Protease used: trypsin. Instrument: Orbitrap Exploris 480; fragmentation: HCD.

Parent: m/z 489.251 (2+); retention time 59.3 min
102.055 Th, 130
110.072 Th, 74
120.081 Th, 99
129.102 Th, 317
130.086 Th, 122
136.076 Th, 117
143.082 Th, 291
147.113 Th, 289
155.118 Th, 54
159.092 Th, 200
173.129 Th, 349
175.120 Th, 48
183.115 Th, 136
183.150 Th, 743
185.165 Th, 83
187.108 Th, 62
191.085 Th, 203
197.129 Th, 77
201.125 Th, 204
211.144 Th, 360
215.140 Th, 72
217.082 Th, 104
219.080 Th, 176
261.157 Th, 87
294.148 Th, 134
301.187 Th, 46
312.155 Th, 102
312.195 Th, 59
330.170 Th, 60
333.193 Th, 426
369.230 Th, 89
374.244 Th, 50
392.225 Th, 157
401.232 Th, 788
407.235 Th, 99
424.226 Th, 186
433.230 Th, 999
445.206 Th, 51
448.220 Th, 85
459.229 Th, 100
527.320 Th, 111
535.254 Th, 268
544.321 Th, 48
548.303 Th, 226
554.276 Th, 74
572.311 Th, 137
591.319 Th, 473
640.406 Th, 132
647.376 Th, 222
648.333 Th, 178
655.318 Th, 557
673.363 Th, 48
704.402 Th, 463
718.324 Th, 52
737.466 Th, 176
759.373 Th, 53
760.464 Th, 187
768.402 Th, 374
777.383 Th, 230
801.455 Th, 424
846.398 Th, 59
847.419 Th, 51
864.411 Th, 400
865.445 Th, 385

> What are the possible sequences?
LSEISDWK (99%)

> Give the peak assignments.
y2 333.193 | y7 864.411 | a2 173.129 | y1-H2O 129.102 | y1 147.113 | y4 535.254 | y6 777.383 | b2 201.125 | Imm-W 159.092 | y5 648.333 | b2-H2O 183.115 | Imm-E 102.055 | y1-NH3 130.086 | b3-H2O 312.155 | y3 448.220 | b3 330.170 | y7-H2O 846.398 | y6-H2O 759.373
Likely also present: IPLTM(ox)LM(ox)K, 2+, precursor 489.77. Ions: b2 211.144 | y2 294.148 | y3 407.235 | b5 572.311 | y5 655.318 | y6 768.402